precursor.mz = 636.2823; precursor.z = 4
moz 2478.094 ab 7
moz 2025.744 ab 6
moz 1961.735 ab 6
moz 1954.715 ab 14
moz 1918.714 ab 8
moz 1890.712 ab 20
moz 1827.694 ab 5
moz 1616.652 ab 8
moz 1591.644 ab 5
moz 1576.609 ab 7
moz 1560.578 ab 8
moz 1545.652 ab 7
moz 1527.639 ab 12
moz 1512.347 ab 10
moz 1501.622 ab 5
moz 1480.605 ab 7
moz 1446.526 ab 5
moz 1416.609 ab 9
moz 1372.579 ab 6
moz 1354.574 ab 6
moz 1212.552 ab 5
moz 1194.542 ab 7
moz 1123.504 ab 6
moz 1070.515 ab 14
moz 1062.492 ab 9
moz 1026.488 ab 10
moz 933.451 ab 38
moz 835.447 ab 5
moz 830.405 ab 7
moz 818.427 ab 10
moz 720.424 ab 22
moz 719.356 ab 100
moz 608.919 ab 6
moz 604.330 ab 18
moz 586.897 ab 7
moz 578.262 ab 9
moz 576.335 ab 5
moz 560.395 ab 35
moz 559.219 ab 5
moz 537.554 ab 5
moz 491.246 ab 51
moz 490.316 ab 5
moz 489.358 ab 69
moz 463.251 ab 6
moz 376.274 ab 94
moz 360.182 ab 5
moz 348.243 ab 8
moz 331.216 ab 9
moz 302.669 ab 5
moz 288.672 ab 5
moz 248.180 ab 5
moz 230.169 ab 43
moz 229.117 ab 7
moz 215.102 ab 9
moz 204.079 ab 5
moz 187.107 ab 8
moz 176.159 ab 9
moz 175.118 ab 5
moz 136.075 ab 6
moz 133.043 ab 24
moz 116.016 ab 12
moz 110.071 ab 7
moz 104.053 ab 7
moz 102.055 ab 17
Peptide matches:
  [TMT6plex]-TC[Carbamidomethyl]LDVDEC[Carbamidomethyl]ADGTAM[Oxidation]C[Carbamidomethyl]ALK[TMT6plex], carrying a potassium ion in place of a proton (+37.956 Da) at an undetermined site | 0.90
Protein match: EGF-like domain-containing protein (NEMVEDRAFT_v1g67572, A7RGE3)
Taxon: Nematostella vectensis
Precursor neutral mass: 2541.100 Da
What each peak is: y1 +K[TMT6plex] 376.27 | y2 +L 489.36 | y3 +A 560.40 | y4 +C[Carbamidomethyl] 720.42 | y11 1480.61 | b1 +[TMT6plex]-T 331.22 | b2 +C[Carbamidomethyl] 491.25 | b3 +L 604.33 | b4 +D 719.36 | b5 +V 818.43 | b6 +D 933.45 | b7 +E 1062.49 | y11-CH4SO 1416.61 | y12-CH4SO 1545.65 | y12-H2O 1591.64 | b15-CH4SO 1918.71 | a2 463.25 | a3 576.34 | internal DV-CO 187.11 | internal DV 215.10 | internal LD 229.12 | E immonium 102.06 | M immonium 104.05 | C(cam) immonium 133.04 | tag ion 230.17

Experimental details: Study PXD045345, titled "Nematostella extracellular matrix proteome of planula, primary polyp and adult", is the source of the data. The sample analysed here came from Nematostella vectensis. Peptides were produced with trypsin as the protease. Spectra were acquired on Q Exactive.